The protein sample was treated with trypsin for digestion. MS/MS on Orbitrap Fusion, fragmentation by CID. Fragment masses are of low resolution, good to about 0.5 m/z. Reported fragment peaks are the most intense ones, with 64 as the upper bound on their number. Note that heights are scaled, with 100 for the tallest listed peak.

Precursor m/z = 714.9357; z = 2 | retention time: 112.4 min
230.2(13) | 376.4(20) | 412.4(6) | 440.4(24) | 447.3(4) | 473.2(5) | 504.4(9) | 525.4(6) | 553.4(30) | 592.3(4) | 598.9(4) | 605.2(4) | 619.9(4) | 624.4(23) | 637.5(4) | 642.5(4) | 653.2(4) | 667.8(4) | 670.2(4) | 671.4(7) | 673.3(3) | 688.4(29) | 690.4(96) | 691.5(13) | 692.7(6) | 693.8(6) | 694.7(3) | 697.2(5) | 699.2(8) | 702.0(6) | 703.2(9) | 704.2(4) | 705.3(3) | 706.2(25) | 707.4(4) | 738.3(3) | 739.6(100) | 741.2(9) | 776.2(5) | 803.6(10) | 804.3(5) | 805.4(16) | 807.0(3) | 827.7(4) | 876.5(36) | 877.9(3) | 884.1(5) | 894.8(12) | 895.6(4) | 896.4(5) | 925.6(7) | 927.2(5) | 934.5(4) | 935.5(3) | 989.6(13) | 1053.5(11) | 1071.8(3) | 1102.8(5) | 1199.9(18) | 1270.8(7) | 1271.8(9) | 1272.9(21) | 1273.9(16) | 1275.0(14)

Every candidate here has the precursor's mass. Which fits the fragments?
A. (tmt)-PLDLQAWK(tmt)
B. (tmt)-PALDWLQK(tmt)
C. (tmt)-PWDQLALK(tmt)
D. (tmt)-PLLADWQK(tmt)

Answer: D
Matched b and y ions by option: 5 for A, 6 for B, 4 for C and 13 for D.

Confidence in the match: 99%
Fragment matches: y1 376.4; a2 412.4; b2 440.4; y2 504.4; a3 525.4; b3 553.4; b4 624.4; y3-NH3 673.3; y3 690.4; y3 M+1 691.5; parent-H2O 2+ 706.2; b5 739.6; y4 805.4; y5 876.5; b6 925.6; y6 989.6; b7 1053.5